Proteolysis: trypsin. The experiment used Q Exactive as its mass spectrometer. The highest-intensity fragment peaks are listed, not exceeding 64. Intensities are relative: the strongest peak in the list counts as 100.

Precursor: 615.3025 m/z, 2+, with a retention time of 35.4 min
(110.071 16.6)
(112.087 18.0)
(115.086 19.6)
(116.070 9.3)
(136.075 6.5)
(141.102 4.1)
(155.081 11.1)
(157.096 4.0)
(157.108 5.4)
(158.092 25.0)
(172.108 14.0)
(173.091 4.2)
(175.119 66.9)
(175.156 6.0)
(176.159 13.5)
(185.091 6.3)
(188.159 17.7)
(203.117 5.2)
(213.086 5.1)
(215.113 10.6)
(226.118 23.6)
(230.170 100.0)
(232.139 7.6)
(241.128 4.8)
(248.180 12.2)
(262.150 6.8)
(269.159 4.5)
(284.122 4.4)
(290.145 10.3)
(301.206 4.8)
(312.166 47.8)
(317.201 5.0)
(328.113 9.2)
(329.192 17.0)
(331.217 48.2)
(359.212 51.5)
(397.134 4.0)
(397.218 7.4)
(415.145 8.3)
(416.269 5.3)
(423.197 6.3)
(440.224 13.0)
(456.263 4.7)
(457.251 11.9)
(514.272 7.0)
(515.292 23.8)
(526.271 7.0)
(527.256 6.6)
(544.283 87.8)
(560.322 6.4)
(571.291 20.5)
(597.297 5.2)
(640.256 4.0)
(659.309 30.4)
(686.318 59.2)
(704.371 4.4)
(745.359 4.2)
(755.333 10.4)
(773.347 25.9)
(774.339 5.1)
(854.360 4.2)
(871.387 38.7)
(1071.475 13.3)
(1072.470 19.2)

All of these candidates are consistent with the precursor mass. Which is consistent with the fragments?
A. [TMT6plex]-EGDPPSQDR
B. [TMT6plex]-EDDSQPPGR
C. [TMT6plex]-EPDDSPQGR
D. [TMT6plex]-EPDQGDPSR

Choose C, [TMT6plex]-EPDDSPQGR. b and y ions matched in the spectrum: 4 for A, 5 for B, 12 for C and 8 for D.

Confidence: confident
Peak labels:
imm(R-NH3)	112.087
int SP-CO	157.096
y1-H2O	157.108
y1-NH3	158.092
y1	175.119
int SP	185.091
int PD	213.086
y2-NH3	215.113
int PQ	226.118
whole tag	230.170
y2	232.139
int PDD	328.113
a1	331.217
b1	359.212
int PDDS	415.145
y4-NH3	440.224
b2	456.263
y4	457.251
y5-H2O	526.271
y5-NH3	527.256
y5	544.283
b3	571.291
int PDDSPQ	640.256
y6	659.309
b4	686.318
a5	745.359
b5-H2O	755.333
b5	773.347
y7	774.339
y8-NH3	854.360
y8	871.387